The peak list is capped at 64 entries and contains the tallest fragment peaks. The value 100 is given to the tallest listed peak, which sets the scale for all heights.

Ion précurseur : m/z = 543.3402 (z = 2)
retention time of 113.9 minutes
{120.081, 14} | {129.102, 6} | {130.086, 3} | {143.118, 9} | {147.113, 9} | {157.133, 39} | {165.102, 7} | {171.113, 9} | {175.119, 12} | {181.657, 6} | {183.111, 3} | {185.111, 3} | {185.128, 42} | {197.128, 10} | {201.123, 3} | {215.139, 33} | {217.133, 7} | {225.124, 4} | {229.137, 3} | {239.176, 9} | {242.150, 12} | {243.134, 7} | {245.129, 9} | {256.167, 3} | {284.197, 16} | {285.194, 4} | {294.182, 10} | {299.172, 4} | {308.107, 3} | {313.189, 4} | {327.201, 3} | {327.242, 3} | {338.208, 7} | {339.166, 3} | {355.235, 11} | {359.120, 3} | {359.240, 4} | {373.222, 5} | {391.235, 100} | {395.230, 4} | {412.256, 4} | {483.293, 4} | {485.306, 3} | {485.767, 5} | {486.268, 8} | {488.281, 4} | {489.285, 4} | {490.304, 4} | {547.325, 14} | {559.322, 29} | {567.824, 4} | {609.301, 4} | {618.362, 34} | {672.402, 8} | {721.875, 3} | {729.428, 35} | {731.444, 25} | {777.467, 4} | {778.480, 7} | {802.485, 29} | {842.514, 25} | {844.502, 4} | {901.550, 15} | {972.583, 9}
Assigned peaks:
- y1 +K, 147.113
- y2 +F, 294.182
- y3 +P, 391.235
- y4 +V, 490.304
- y5 +G, 547.325
- y6 +A, 618.362
- y7 +I, 731.444
- y8 +A, 802.485
- y9 +V, 901.550
- y10 +A, 972.583
- b2 +IA, 185.128
- b3 +V, 284.197
- b4 +A, 355.235
- y1-H2O, 129.102
- y1-NH3, 130.086
- y3-H2O, 373.222
- a2, 157.133
- a4, 327.242
- internal-AV-CO, 143.118
- internal-AV, 171.113
- internal-VP, 197.128
- internal-PF-CO, 217.133
- internal-AVA, 242.150
- internal-PF, 245.129
- internal-AIA, 256.167
- internal-AIAG, 313.189
- immonium F, 120.081
Potential peptides:
1. IAVAIAGVPFK - almost certain
PTMs: none; Chemical formula: C53H88N12O12; Precursor mass error: +1.3 ppm; Share of listed intensity explained: 62%; Bond coverage: 10 of 10; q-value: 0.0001; From protein: Possible dehydrogenase/reductase (Rv0331, O07255); Position in protein: 149-159
Likely co-fragmented peptide: EILGIAEAIR, 2+, precursor 542.82. Ions: y1 175.119, b2 243.134, y3 359.240, y4 488.281, y5 559.322, y6 672.402, y7 729.428, y8 842.514

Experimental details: The sample analysed here came from Mycobacterium tuberculosis H37Rv. enzyme=trypsin. Tandem mass spectra were obtained on Orbitrap Eclipse.